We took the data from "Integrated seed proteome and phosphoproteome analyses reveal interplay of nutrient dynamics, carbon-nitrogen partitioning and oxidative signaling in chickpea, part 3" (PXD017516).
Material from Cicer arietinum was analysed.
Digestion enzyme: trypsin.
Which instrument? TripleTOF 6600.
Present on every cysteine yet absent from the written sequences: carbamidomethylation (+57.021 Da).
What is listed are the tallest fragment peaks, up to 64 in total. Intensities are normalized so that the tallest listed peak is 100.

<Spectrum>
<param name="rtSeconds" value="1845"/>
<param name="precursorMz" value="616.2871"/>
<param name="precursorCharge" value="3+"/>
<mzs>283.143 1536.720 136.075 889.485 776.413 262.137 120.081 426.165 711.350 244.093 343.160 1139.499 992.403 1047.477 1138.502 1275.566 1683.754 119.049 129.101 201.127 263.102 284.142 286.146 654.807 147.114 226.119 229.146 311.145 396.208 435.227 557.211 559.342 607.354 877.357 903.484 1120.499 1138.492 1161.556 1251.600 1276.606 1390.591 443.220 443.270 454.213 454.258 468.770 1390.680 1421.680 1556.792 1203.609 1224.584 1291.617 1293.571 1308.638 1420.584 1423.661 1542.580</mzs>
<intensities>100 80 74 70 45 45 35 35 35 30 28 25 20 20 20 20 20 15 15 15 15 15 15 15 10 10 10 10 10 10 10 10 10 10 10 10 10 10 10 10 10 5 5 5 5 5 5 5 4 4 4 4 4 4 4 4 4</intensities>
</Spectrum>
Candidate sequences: {"YFDLGLPYRDETDDK": 0.99}
Modified residues: none
Elemental formula: C83H119N19O29
Error: -1.4 ppm
Cleavages seen: 8 of 14
Precursor neutral mass: 1845.839 Da
Annotated peaks:
y1: 147.114
y2: 262.137
y9: 1138.502
y10: 1251.600
y11++: 654.807
y12: 1421.680
y12++: 711.350
y13: 1536.720
y14: 1683.754
b2: 311.145
b3: 426.165
y1-H2O: 129.101
y9-H2O: 1120.499
a2: 283.143
int FD: 263.102
imm. F: 120.081
imm. Y: 136.075
y9 13C: 1139.499